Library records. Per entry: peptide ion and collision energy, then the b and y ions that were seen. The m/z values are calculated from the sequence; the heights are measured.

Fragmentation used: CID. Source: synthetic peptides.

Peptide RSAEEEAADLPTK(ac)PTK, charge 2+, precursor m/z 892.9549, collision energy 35
345.21 (15) y3
444.22 (3) b4
471.27 (2) y8^2
506.79 (1) y9^2
515.32 (5) y4
573.26 (4) b5
585.28 (2) b11^2
616.37 (3) y5
702.31 (7) b6
713.42 (24) y6
720.85 (2) b13^2
773.34 (2) b7
819.90 (1) b15^2
826.50 (67) y7
844.38 (9) b8
941.53 (4) y8
959.41 (100) b9
1012.57 (2) y9
1072.49 (32) b10
1083.60 (6) y10
1169.54 (1) b11
1212.65 (3) y11
1270.59 (5) b12
1341.69 (2) y12
1440.70 (41) b13
1541.77 (1) y14
1638.80 (2) b15

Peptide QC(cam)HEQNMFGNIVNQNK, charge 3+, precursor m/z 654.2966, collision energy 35
261.16 (5) y2
342.13 (2) b5^2
358.21 (2) y6^2
389.21 (4) y3
399.15 (4) b6^2
415.23 (5) y7^2
426.16 (10) b3
443.74 (5) y8^2
464.67 (14) b7^2
503.26 (39) y4
517.27 (8) y9^2
538.21 (24) b8^2
555.20 (18) b4
566.72 (9) b9^2
582.80 (6) y10^2
602.33 (100) y5
623.74 (38) b10^2
639.82 (7) y11^2
680.28 (100) b11^2
683.26 (2) b5
703.85 (2) y12^2
715.41 (18) y6
729.82 (42) b12^2
768.37 (1) y13^2
786.84 (8) b13^2
797.30 (4) b6
829.45 (10) y7
836.90 (3) y14^2
850.87 (19) b14^2
886.47 (37) y8
907.89 (9) b15^2
916.91 (2) y15^2
928.34 (10) b7
1033.54 (19) y9
1075.41 (5) b8
1132.43 (4) b9

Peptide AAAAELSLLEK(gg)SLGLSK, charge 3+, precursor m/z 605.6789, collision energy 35
214.12 (2) b3
285.16 (1) b4
404.25 (2) y4
414.20 (1) b5
423.76 (1) y7^2
488.28 (1) y8^2
527.28 (1) b6
544.82 (3) y9^2
644.88 (5) y11^2
701.42 (10) y12^2
765.94 (21) y13^2
801.46 (16) y14^2
836.98 (100) y15^2
872.50 (5) y16^2

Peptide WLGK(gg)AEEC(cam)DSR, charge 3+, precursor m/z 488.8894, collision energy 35
262.15 (8) y2
269.11 (2) y4^2
300.17 (11) b2
333.63 (3) y5^2
377.18 (4) y3
398.15 (1) y6^2
433.67 (2) y7^2
464.73 (4) b7^2
537.21 (7) y4
554.74 (2) y8^2
583.25 (100) y9^2
599.33 (1) b4
602.26 (4) b9^2
639.79 (12) y10^2
666.25 (5) y5
866.33 (1) y7

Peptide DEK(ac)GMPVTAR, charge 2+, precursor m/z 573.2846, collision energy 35
175.12 (3) y1
245.08 (4) b2
246.16 (3) y2
302.13 (2) b5^2
347.20 (11) y3
415.18 (39) b3
446.27 (5) y4
450.71 (7) b8^2
451.25 (73) y8^2
472.20 (15) b4
515.77 (11) y9^2
543.32 (100) y5
603.24 (42) b5
674.37 (14) y6
700.30 (2) b6
731.39 (74) y7
799.37 (8) b7
900.41 (4) b8
901.49 (10) y8
971.45 (4) b9

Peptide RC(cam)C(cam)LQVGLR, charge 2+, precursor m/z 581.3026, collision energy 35
175.12 (22) y1
288.20 (11) y2
345.22 (11) y3
423.24 (11) y7^2
437.70 (11) b7^2
444.29 (11) y4
477.17 (11) b3
503.25 (6) y8^2
572.35 (100) y5
590.25 (11) b4
685.44 (17) y6
718.31 (39) b5
817.38 (39) b6
845.47 (22) y7
874.40 (33) b7
987.49 (50) b8
1005.50 (44) y8